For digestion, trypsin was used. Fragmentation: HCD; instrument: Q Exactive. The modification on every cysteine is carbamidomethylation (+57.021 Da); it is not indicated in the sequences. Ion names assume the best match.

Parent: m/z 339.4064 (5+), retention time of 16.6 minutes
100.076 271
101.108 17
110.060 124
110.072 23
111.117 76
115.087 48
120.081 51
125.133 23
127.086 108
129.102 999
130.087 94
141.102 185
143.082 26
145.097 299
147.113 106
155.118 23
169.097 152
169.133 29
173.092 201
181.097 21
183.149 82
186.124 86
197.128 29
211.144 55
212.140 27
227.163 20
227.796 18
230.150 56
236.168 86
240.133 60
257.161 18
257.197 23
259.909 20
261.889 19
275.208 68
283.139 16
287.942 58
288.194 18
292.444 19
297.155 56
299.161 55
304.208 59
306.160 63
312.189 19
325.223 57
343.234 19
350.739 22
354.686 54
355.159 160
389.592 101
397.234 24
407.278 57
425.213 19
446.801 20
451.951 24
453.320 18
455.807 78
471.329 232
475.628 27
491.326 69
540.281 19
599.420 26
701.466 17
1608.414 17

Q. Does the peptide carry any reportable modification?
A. No, none to report.

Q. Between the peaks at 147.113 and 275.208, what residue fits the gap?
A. A gap of 128.095 fits lysine (K), residue mass 128.095.

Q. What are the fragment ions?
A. 129.102: y1-H2O | 145.097: a2 | 471.329: y4 | 173.092: b2 | 355.159: int(PAAD) | 147.113: y1 | 389.592: y11+++ | 130.087: y1-NH3 | 236.168: y4++ | 455.807: y8++ | 491.326: y9++ | 275.208: y2 | 240.133: int(PAA) | 304.208: y8+++ | 325.223: int(KPV) | 407.278: y7++ | 599.420: y5 | 257.197: y2-H2O | 350.739: y6++ | 446.801: y8-H2O++ | 312.189: int(PLT) | 343.234: int(LTK) | 453.320: y4-H2O | 257.161: int(GKA) | 101.108: imm. K

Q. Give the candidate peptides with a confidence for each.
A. ATPAADGKAPLTKPVKK - high, 99%

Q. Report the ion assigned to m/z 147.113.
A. At m/z 147.113: y1, corresponding to the last residue (K), charge 1+.

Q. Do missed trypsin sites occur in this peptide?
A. 2 missed: after K8 and K16.